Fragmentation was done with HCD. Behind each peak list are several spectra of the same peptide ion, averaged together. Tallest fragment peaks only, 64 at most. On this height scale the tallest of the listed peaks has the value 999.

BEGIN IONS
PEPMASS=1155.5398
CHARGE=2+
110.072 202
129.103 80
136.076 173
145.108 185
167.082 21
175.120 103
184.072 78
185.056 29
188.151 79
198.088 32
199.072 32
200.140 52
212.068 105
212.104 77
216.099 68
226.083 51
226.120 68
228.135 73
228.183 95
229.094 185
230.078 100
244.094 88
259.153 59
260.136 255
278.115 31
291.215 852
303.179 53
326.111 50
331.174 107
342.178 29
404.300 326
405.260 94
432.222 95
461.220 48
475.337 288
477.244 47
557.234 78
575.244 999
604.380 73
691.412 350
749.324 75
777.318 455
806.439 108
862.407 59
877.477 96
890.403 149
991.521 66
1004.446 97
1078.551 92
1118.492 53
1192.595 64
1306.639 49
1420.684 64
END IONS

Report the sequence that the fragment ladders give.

Neutral mass 2309.065 Da (precursor m/z 1155.5398, 2+).

y-ion series, C-terminus onward, starting at 19.018 (water plus a proton):
y1 291.215: +272.197 = K(+144.10)
y2 404.300: +113.085 = L/I
y3 475.337: +71.037 = A
y4 604.380: +129.043 = E
y5 691.412: +87.032 = S
y6 806.439: +115.027 = D
y7 877.477: +71.038 = A
y8 991.521: +114.044 = N
y9 1078.551: +87.030 = S
y10 1192.595: +114.044 = N
y11 1306.639: +114.044 = N
y12 1420.684: +114.045 = N
MH+ - last y ion: 889.39 = a gap, left open

b series, read from the N-terminus, starting from a proton (1.007):
b1 260.136: +259.129 = D with the terminal +144.10
b2 331.174: +71.038 = A
b4 575.244: +244.070 = a gap that could be D + E, or M(+15.99) + P
b 777.318: +202.074 = a gap that could be A + M, or C + V, or D + S
b 890.403: +113.085 = L/I
b 1004.446: +114.043 = N
b 1118.492: +114.046 = N

Partial sequence: [iTRAQ4plex]-DA(244.070 Da)(202.074 Da)LNNNSNADSEALK[iTRAQ4plex]. I and L are not distinguished.

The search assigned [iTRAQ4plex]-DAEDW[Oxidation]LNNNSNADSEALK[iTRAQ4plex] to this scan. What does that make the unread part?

ED weighs 244.070, for the gap of 244.070.
W[Oxidation] weighs 202.074, for the gap of 202.074.
Its calculated mass is 2309.065 Da, and the precursor gives 2309.065.

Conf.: very high, 99%
Fragment annotation: 145.108: whole tag; 200.140: LN-CO internal; 228.135: LN internal; 229.094: NN internal; 260.136: b1; 291.215: y1; 303.179: a2; 331.174: b2; 342.178: LNN internal; 404.300: y2; 432.222: a3; 475.337: y3; 557.234: b4-H2O; 575.244: b4; 604.380: y4; 691.412: y5; 749.324: a5; 777.318: b5; 806.439: y6; 862.407: a6; 877.477: y7; 890.403: b6; 991.521: y8; 1004.446: b7; 1078.551: y9; 1118.492: b8; 1192.595: y10; 1306.639: y11; 1420.684: y12